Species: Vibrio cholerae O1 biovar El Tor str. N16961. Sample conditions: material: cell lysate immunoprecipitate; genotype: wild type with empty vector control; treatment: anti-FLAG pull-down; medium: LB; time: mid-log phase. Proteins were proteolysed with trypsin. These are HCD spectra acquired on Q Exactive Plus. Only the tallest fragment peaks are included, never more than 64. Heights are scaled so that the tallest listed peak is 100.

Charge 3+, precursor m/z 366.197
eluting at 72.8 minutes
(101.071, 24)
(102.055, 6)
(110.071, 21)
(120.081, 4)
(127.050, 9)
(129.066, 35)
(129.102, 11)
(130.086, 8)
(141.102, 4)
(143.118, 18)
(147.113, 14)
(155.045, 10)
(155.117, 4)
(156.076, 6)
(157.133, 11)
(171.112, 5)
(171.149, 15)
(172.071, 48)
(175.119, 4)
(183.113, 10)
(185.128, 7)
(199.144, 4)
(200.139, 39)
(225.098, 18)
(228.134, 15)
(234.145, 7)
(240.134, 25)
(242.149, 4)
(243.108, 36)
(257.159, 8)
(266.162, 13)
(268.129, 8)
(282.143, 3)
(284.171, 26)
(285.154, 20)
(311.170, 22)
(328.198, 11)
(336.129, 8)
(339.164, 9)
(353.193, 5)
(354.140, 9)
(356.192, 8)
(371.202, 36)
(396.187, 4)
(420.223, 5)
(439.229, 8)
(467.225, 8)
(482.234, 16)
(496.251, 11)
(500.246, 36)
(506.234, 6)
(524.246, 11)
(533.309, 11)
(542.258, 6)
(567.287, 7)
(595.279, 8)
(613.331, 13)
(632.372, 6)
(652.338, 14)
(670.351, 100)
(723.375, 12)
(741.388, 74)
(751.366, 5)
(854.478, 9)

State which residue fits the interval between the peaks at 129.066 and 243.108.
Peak-to-peak difference 114.042; matches asparagine (N), residue mass 114.043.

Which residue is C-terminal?
Lysine, symbol K.

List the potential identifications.
AGNLAGLESHK (confidence 0.99)

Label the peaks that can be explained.
| m/z | ion |
|---|---|
| 101.071 | a_2 |
| 102.055 | imm(E) |
| 110.071 | imm(H) |
| 129.066 | b_2 |
| 129.102 | y_1-H2O |
| 130.086 | y_1-NH3 |
| 143.118 | internal GL-CO |
| 147.113 | y_1 |
| 157.133 | internal LA-CO |
| 171.112 | internal GL |
| 172.071 | internal GN |
| 185.128 | internal LA |
| 200.139 | internal NL-CO |
| 225.098 | b_3-H2O |
| 228.134 | internal NL |
| 242.149 | internal LAG |
| 243.108 | b_3 |
| 266.162 | y_2-H2O |
| 284.171 | y_2 |
| 285.154 | internal GNL |
| 328.198 | a_4 |
| 336.129 | internal ESH-H2O |
| 339.164 | b_4-NH3 |
| 353.193 | y_3-H2O |
| 354.140 | internal ESH |
| 356.192 | b_4 |
| 371.202 | y_3 |
| 467.225 | b_6-NH3 |
| 482.234 | y_4-H2O |
| 500.246 | y_4 |
| 613.331 | y_5 |
| 652.338 | y_6-H2O |
| 670.351 | y_6 |
| 723.375 | y_7-H2O |
| 741.388 | y_7 |
| 854.478 | y_8 |

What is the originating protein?
Rhodanese domain-containing protein (VC_2654, Q9KNS7), residues 83 to 93.